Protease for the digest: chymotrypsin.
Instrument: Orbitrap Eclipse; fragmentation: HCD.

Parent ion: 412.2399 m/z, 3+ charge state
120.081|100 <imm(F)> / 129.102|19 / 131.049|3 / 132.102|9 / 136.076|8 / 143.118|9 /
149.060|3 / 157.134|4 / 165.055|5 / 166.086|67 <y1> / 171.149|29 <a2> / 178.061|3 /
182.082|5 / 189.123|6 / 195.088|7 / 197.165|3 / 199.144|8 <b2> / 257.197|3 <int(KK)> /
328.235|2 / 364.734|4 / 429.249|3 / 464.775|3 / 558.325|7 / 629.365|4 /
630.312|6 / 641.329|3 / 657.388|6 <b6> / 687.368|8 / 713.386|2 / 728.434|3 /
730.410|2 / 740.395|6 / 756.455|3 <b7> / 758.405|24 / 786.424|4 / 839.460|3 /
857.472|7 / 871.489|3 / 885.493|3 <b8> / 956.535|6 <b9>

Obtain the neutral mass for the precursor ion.
1233.698 Da, obtained as 3 × (m/z − 1.00728).

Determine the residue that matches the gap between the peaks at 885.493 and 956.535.
The gap comes to 71.042. The residue that fits is alanine (A), residue mass 71.037.

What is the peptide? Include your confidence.
VVKKSDVEAIF (prob. 0.99)

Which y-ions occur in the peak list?
y1.